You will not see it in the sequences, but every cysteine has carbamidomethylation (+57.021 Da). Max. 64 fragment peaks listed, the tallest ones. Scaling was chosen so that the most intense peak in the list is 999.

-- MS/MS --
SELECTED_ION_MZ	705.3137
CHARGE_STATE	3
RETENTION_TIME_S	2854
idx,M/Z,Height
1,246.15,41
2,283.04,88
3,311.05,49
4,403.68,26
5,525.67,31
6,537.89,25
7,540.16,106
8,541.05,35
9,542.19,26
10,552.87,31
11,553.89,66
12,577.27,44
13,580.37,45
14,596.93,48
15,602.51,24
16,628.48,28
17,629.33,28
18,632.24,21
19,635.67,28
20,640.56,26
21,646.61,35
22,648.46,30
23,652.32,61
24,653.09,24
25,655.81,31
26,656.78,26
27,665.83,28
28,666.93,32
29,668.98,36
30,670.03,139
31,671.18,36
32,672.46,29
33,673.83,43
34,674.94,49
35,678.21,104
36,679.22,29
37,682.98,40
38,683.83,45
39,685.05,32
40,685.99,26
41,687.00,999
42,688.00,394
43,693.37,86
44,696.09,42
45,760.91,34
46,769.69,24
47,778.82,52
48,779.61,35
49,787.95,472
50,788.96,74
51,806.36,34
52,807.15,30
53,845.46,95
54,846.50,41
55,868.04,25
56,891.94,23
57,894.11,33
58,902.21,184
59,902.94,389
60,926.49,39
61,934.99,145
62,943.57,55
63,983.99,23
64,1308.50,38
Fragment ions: [(787.95, "y14++"), (902.21, "y16++"), (934.99, "b16++"), (540.16, "b4+"), (678.21, "y6+"), (845.46, "y15++"), (283.04, "a2+"), (311.05, "b2+"), (674.94, "y12++"), (577.27, "y5+"), (246.15, "y2+"), (1308.50, "b11+"), (541.05, "b4+ isotope"), (806.36, "y7+"), (552.87, "y10++"), (679.22, "y6+ isotope"), (983.99, "y17++")]
Best candidate: FYNDPEEDKGLQTSEDAR [0.99]
Elemental formula: C89H132N24O36
Calculated monoisotopic mass: 2112.9236 Da
Precursor mass error: -2.0 ppm
Share of listed intensity explained: 31%
Cleavages seen: 10 of 17
Observed mass: 2112.919 Da

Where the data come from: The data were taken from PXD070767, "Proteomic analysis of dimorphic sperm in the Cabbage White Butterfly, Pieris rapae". Sample species: Pieris rapae rapae. The study characterizes the sperm proteome of the Cabbage White butterfly, comparing fertilizing eupyrene sperm with anucleate apyrene sperm. Sperm morphs were separated by panning from wild-caught adult males, pooled three males per biological replicate (six per morph), and analyzed label-free with technical replicates. The sample: health: wild-caught adult male. Cleavage enzyme: trypsin. How were the spectra acquired? On Orbitrap Fusion Lumos, using CID. The fragment scans are low resolution (about ±0.5 m/z).